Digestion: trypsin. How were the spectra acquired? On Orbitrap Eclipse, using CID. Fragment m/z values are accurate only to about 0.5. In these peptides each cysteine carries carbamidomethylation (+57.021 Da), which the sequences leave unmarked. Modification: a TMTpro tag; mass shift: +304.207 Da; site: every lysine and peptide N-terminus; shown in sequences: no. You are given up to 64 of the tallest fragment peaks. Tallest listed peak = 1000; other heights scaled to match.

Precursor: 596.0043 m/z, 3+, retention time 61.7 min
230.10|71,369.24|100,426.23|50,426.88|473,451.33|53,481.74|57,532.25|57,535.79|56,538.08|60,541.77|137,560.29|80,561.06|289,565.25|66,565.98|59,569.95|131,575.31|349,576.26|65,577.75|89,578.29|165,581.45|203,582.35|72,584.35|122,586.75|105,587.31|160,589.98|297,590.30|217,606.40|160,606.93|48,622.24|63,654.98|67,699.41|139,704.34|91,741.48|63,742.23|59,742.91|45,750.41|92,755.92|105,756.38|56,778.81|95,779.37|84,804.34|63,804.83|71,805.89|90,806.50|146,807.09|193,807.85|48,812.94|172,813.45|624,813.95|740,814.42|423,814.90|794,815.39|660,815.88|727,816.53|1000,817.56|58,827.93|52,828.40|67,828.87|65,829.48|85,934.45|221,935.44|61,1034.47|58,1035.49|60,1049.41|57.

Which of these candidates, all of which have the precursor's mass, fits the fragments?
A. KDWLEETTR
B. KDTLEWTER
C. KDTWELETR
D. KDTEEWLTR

D, sequence KDTEEWLTR. b and y ions that find a matching peak: 7 for A, 6 for B, 7 for C and 11 for D.

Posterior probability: 99%
Peak identities: 369.24 is b(1)++ | 426.88 is b(2)++ | 541.77 is b(4)++ | 575.31 is y(4)+ | 576.26 is y(4)+ 13C | 589.98 is prec-H2O+++ | 606.40 is b(5)++ | 699.41 is b(6)++ | 704.34 is y(5)+ | 755.92 is b(7)++ | 806.50 is b(8)++ | 934.45 is y(7)+ | 935.44 is y(7)+ 13C | 1049.41 is y(8)+